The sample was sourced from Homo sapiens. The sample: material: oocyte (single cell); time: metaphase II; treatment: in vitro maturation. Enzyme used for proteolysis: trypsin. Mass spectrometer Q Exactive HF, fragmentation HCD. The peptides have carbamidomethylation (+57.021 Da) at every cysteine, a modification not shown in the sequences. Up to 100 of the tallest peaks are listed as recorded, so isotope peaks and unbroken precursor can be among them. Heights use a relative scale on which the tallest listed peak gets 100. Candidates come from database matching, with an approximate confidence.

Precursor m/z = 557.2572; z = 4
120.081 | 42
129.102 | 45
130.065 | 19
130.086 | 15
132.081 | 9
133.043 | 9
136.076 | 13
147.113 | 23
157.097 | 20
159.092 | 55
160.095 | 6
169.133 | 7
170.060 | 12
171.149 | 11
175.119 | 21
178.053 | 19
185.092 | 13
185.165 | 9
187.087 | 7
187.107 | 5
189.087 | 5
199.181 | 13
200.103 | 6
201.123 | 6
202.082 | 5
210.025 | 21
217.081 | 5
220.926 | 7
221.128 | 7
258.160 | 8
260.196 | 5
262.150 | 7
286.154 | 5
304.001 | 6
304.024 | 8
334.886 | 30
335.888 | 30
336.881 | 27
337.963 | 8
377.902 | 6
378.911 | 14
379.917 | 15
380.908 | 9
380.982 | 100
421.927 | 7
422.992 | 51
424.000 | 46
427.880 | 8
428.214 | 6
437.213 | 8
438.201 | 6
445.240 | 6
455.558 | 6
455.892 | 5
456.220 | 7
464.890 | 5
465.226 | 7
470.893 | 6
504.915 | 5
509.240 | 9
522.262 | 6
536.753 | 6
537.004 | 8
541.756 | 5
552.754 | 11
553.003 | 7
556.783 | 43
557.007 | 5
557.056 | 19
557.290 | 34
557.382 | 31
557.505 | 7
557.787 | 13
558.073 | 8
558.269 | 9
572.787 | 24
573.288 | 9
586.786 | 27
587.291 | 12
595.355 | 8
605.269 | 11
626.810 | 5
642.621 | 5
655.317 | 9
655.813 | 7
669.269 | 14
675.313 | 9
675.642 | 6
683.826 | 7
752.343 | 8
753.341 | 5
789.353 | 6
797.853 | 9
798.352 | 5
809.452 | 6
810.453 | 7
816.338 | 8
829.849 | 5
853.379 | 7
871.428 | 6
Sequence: SPVGVQPILNEHTFCAGM(ox)SK, carrying a calcium ion in place of two protons (+37.947 Da) at an undetermined site
Confidence in the match: 75%
Measured neutral mass: 2225.000 Da
Interpreted peaks: 129.10 [y1-H2O] | 120.08 [F immonium] | 147.11 [y1] | 157.10 [a2] | 130.09 [y1-NH3] | 669.27 [y6] | 185.09 [b2] | 605.27 [y6-CH4SO] | 552.75 [precursor-H2O++++] | 509.24 [y5] | 797.85 [y14-CH4SO++] | 133.04 [C(cam) immonium] | 655.32 [b12++] | 752.34 [y7-CH4SO] | 816.34 [y7] | 553.00 [precursor-NH3++++] | 438.20 [y4] | 445.24 [y5-CH4SO] | 798.35 [y14-CH4SO++ 13C] | 829.85 [y14++] | 753.34 [y7-CH4SO 13C]